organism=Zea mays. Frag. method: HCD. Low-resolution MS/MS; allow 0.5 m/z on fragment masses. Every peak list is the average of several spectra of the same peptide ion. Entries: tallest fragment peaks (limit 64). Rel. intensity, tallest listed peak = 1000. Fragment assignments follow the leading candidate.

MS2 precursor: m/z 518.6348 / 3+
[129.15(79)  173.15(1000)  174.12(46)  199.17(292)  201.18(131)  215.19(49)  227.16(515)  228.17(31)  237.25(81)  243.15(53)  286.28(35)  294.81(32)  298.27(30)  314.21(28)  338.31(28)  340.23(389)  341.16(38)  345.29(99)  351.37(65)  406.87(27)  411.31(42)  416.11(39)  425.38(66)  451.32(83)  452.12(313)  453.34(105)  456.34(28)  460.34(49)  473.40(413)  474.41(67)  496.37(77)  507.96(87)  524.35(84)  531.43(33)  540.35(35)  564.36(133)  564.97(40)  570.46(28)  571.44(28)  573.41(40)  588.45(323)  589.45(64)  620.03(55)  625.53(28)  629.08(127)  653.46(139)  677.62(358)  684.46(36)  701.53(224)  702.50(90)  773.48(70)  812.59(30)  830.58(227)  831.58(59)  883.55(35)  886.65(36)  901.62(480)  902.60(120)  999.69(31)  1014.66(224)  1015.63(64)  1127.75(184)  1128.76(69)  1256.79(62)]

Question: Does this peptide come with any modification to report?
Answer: No, nothing to report.

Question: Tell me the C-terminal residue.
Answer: It is lysine (K).

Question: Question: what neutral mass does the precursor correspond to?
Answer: 1552.883 Da, calculated as (m/z − 1.00728) × 3.

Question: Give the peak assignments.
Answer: 473.40 = y4; 237.25 = y4(2+); 588.45 = y5 +D; 294.81 = y5(2+); 701.53 = y6 +L; 351.37 = y6(2+); 830.58 = y7 +E; 901.62 = y8 +A; 451.32 = y8(2+); 1014.66 = y9 +L; 507.96 = y9(2+); 1127.75 = y10 +L; 564.36 = y10(2+); 1256.79 = y11 +E; 629.08 = y11(2+); 677.62 = y12(2+) +P; 452.12 = y12(3+); 201.18 = b2 +SL; 298.27 = b3 +P; 540.35 = b5 +EL; 653.46 = b6 +L; 129.15 = y1-18; 286.28 = y2-17; 456.34 = y4-17; 684.46 = y6-17; 406.87 = y7-18(2+); 883.55 = y8-18; 620.03 = y11-18(2+); 173.15 = a2; 474.41 = y4 iso1; 589.45 = y5 iso1; 702.50 = y6 iso1; 831.58 = y7 iso1; 902.60 = y8 iso1; 1015.63 = y9 iso1; 1128.76 = y10 iso1

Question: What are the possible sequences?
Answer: SLPELLAELDGLRK - very strong, 99%

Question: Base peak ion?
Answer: The identity of the m/z 173.15 peak is a2: the first 2 residues (SL), charge 1+, minus CO.

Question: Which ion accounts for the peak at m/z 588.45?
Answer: The m/z 588.45 peak is y5, meaning the last 5 residues (DGLRK), charge 1+.

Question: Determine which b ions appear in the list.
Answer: b2, b3, b5 and b6.